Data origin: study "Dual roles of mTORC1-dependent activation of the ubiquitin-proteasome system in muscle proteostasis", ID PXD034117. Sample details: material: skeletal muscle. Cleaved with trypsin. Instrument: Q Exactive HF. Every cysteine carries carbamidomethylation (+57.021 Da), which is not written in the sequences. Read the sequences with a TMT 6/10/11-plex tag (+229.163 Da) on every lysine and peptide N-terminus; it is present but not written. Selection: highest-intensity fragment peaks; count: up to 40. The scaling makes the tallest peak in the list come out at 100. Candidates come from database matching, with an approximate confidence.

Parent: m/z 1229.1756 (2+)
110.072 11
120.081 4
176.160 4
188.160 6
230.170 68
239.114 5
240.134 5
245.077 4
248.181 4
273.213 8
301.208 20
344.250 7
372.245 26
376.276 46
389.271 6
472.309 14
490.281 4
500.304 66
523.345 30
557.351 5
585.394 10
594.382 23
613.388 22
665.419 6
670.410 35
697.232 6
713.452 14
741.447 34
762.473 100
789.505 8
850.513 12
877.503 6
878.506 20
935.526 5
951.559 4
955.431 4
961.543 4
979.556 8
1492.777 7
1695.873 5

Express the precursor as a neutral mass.
It is 2456.337 Da, since (m/z − 1.00728) × 2 gives that value.

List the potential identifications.
#1 AAQIGAHTLSGACLDPAAFK: 99%

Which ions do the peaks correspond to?
376.276 -> y1 | 523.345 -> y2 | 594.382 -> y3 | 665.419 -> y4 | 762.473 -> y5 | 877.503 -> y6 | 301.208 -> b1 | 372.245 -> b2 | 500.304 -> b3 | 613.388 -> b4 | 670.410 -> b5 | 741.447 -> b6 | 878.506 -> b7 | 979.556 -> b8 | 1695.873 -> b15 | 961.543 -> b8-H2O | 273.213 -> a1 | 344.250 -> a2 | 472.309 -> a3 | 585.394 -> a4 | 713.452 -> a6 | 850.513 -> a7 | 951.559 -> a8 | 239.114 -> HT internal | 240.134 -> PAA internal | 110.072 -> H immonium | 120.081 -> F immonium | 230.170 -> whole tag

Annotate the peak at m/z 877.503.
At m/z 877.503 the ion is y6, which denotes the last 6 residues (DPAAFK), charge 1+.